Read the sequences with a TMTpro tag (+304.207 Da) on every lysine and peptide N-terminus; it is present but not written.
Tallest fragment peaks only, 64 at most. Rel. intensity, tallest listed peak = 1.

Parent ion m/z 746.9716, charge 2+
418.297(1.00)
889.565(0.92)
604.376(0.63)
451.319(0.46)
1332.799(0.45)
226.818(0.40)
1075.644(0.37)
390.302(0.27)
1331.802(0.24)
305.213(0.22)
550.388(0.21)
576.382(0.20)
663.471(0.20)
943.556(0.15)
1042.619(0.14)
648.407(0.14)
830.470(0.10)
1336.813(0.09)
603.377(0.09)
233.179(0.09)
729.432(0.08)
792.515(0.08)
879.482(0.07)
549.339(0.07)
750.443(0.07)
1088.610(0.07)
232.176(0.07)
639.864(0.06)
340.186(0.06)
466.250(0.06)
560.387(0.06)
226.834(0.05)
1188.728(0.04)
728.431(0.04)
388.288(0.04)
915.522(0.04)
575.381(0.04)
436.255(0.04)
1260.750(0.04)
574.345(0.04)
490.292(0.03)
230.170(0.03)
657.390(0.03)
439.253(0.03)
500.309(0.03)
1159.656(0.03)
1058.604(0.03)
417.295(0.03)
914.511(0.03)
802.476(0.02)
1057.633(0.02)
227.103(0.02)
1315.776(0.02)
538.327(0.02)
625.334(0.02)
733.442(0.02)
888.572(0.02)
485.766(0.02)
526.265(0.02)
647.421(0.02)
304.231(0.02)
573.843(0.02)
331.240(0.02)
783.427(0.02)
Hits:
1. LWPELVK, 99%
Modified residues: only the fixed ones; Chemical formula: C60[13C]14H119N11[15N]4O16; Precursor error: -1.6 ppm; Intensity explained: 64%; Bond coverage: 6 of 6; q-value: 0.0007; Observed mass: 1491.929 Da; Order not fixed by the main ion series: none
Fragment matches: 227.103 internal PE; 305.213 whole tag; 340.186 internal PEL; 390.302 a1; 418.297 b1; 439.253 internal PELV; 451.319 y1; 526.265 internal WPEL; 538.327 y6^2; 550.388 y2; 576.382 a2; 604.376 b2; 663.471 y3; 792.515 y4; 802.476 a4; 830.470 b4; 889.565 y5; 943.556 b5; 1042.619 b6; 1057.633 y6-H2O; 1075.644 y6

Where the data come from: Enzyme used for proteolysis: trypsin. The mass spectrometer used for acquisition was Orbitrap Fusion Lumos.